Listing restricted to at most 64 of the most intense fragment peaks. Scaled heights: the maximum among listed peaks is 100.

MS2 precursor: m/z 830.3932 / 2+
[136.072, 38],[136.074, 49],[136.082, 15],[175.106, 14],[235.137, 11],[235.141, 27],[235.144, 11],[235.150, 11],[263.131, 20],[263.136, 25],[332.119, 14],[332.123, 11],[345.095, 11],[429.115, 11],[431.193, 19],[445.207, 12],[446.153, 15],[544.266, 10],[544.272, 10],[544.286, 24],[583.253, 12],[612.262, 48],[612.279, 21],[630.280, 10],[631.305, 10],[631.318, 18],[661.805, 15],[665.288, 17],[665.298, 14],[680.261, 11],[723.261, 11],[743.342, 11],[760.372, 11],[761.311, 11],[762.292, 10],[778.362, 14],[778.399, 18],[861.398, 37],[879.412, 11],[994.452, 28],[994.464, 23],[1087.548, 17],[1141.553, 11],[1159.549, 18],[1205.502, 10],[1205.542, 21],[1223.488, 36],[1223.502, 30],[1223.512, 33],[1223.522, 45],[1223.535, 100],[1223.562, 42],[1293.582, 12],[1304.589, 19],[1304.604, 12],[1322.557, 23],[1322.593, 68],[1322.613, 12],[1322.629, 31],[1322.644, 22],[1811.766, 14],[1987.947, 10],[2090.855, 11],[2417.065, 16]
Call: IPSM(+15.99)VSFTDNDVYVG
Conf.: 0.95
Mods: oxidation on M4
Elemental formula: C73H110N16O26S
Calculated monoisotopic mass: 1658.7498 Da
Bonds covered: 9 of 14
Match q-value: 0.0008
Protein match: Heat shock 70 kDa protein 13 (HSPA13, P48723)
Protein's organism: Homo sapiens
Measured neutral mass: 1658.772 Da
Order not fixed by the main ion series: I1-M4, N10-D11, V14-G15
Annotated peaks:
[136.072, 38] (unassigned),[136.074, 49] (Imm-Y),[136.082, 15] (unassigned),[175.106, 14] (y2),[235.137, 11] (unassigned),[235.141, 27] (unassigned),[235.144, 11] (unassigned),[235.150, 11] (unassigned),[263.131, 20] (unassigned),[263.136, 25] (unassigned),[332.119, 14] (unassigned),[332.123, 11] (internal-PSM(+15.99)),[345.095, 11] (unassigned),[429.115, 11] (unassigned),[431.193, 19] (internal-PSM(+15.99)V),[445.207, 12] (b4),[446.153, 15] (internal-TDND),[544.266, 10] (unassigned),[544.272, 10] (unassigned),[544.286, 24] (b5),[583.253, 12] (unassigned),[612.262, 48] (unassigned),[612.279, 21] (unassigned),[630.280, 10] (unassigned),[631.305, 10] (unassigned),[631.318, 18] (b6),[661.805, 15] (unassigned),[665.288, 17] (unassigned),[665.298, 14] (internal-PSM(+15.99)VSF),[680.261, 11] (unassigned),[723.261, 11] (unassigned),[743.342, 11] (unassigned),[760.372, 11] (b7-H2O),[761.311, 11] (unassigned),[762.292, 10] (unassigned),[778.362, 14] (b7),[778.399, 18] (unassigned),[861.398, 37] (b8-H2O),[879.412, 11] (b8),[994.452, 28] (b9),[994.464, 23] (unassigned),[1087.548, 17] (unassigned),[1141.553, 11] (unassigned),[1159.549, 18] (unassigned),[1205.502, 10] (b11-H2O),[1205.542, 21] (unassigned),[1223.488, 36] (unassigned),[1223.502, 30] (unassigned),[1223.512, 33] (unassigned),[1223.522, 45] (b11),[1223.535, 100] (unassigned),[1223.562, 42] (unassigned),[1293.582, 12] (unassigned),[1304.589, 19] (b12-H2O),[1304.604, 12] (unassigned),[1322.557, 23] (unassigned),[1322.593, 68] (b12),[1322.613, 12] (unassigned),[1322.629, 31] (unassigned),[1322.644, 22] (unassigned),[1811.766, 14] (unassigned),[1987.947, 10] (unassigned),[2090.855, 11] (unassigned),[2417.065, 16] (unassigned)

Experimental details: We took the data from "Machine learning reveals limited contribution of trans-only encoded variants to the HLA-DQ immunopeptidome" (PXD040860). The biological material was derived from Homo sapiens. HLA-DQ-bound peptides were purified with an HLA-DQ-specific antibody from 16 HLA-homozygous B lymphoblastoid cell lines covering 14 frequent HLA-DQ molecules. The data were used to train and evaluate a peptide presentation predictor and to test whether trans-only HLA-DQ alpha/beta variants contribute to the HLA-DQ immunopeptidome. Each cell line's eluate was fractionated by reversed-phase HPLC, and each fraction was run separately. Conditions of this sample: run type: fraction series; strain: IHW09061; material: HLA-homozygous B lymphoblastoid cells; medium: RPMI with 15% fetal bovine serum and sodium pyruvate; extract: HLA-DQ-bound peptides (SPVL3 antibody affinity eluate); fraction: RP-HPLC fraction 22. Digestion: none; peptides measured without protease treatment. Which instrument? TripleTOF 5600.